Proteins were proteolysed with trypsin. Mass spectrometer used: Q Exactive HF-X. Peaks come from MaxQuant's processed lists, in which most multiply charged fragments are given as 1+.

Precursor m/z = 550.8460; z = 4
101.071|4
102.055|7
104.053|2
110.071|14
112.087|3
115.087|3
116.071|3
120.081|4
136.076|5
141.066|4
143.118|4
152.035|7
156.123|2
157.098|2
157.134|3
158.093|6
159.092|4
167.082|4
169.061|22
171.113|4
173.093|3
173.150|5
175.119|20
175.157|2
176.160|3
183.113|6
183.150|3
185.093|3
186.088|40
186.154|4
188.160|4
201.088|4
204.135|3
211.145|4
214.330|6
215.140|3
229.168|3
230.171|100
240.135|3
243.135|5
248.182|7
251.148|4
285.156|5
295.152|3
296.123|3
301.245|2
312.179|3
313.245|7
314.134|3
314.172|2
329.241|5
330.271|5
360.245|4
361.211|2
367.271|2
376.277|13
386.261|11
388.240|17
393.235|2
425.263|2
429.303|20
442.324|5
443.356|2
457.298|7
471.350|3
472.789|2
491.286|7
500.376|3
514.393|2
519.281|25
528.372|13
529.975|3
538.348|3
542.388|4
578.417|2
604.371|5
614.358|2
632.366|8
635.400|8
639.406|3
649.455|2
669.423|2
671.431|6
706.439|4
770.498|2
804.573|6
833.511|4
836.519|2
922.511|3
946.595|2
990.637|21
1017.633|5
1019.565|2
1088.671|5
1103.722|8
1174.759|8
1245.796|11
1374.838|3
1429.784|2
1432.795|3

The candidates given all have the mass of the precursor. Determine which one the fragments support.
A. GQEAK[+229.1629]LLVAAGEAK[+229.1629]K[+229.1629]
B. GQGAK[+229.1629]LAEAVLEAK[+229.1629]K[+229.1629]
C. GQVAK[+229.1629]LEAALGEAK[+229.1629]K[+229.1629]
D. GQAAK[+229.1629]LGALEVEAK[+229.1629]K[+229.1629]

C, sequence GQVAK[+229.1629]LEAALGEAK[+229.1629]K[+229.1629].

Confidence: almost certain, 99%
Identified fragments: 376.277 is y1; 367.271 is y2(2+); 804.573 is y3; 990.637 is y5; 1103.722 is y6; 1174.759 is y7; 1245.796 is y8; 1374.838 is y9; 639.406 is y12(3+); 186.088 is b2; 285.156 is b3; 169.061 is b2-17; 158.093 is a2; 314.172 is int. LEA; 528.372 is int. VAK[+229.1629]; 542.388 is int. AK[+229.1629]L; 671.431 is int. AK[+229.1629]LE; 101.071 is imm Q; 102.055 is imm E; 230.171 is whole tag